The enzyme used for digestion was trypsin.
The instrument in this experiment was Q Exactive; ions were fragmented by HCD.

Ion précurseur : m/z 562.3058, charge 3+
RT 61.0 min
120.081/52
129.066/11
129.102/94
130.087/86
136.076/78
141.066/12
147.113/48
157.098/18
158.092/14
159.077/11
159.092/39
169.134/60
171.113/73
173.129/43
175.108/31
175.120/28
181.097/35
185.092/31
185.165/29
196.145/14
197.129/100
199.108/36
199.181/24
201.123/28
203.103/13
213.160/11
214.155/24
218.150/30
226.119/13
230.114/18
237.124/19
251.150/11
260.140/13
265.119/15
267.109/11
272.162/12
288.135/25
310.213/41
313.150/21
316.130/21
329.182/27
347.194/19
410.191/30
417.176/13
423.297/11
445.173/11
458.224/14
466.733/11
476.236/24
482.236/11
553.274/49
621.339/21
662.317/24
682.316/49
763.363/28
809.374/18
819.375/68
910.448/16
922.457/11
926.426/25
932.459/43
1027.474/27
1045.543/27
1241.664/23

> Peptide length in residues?
15 residues long.

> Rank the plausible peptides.
1. TTQLPVILHEAGYSR: 0.99

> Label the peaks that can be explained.
175.120 → y1+
482.236 → y4+
553.274 → y5+
682.316 → y6+
819.375 → y7+
410.191 → y7++
932.459 → y8+
466.733 → y8++
1045.543 → y9+
1241.664 → y11+
621.339 → y11++
203.103 → b2+
158.092 → y1-NH3+
458.224 → y8-NH3++
185.092 → b2-H2O+
313.150 → b3-H2O+
175.108 → a2+
310.213 → internal LPV
423.297 → internal LPVI
136.076 → Imm-Y

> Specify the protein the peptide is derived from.
ATP-dependent helicase HrpA, putative (TDE_1654, Q73M56), residues 61 to 75.